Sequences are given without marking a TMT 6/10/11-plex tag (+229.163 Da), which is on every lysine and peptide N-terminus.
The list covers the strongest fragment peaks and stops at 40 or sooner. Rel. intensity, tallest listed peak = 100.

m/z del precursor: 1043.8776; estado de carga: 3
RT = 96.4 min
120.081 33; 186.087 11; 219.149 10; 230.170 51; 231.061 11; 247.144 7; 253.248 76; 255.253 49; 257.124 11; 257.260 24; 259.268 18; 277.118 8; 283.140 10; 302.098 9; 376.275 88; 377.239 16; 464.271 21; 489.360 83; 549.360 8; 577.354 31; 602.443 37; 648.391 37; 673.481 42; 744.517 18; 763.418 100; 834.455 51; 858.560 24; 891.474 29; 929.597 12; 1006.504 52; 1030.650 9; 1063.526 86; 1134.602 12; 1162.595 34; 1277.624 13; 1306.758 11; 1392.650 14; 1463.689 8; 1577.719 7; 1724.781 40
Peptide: FSLADAGDGVDDANFVFETANAAILK
P(correct): 99%
Calculated monoisotopic mass: 3128.6072 Da; Error: +1.2 ppm; Cleavages seen: 24 of 25; Protein match: leucine--tRNA ligase (KIW84_054755, A0A9D5AIW8); Taxon: Pisum sativum; Residues whose order the peaks leave open: F17-E18
Interpreted peaks:
120.081 → imm. F
186.087 → int AN
219.149 → int FV-CO
230.170 → tag ion
231.061 → int DD
247.144 → int FV
257.124 → int ANA
277.118 → int FE
302.098 → int DDA
376.275 → y1
377.239 → b1
464.271 → b2
489.360 → y2
549.360 → a3
577.354 → b3
602.443 → y3
648.391 → b4
673.481 → y4
744.517 → y5
763.418 → b5
834.455 → b6
858.560 → y6
891.474 → b7
929.597 → y7
1006.504 → b8
1030.650 → y8
1063.526 → b9
1134.602 → a10
1162.595 → b10
1277.624 → b11
1306.758 → y10
1392.650 → b12
1463.689 → b13
1577.719 → b14
1724.781 → b15

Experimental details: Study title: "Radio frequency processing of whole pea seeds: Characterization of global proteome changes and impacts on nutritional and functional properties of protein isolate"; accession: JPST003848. The sample was sourced from Lathyrus oleraceus subsp. oleraceus. The sample was digested using trypsin. Measurements were performed with Q Exactive as the instrument.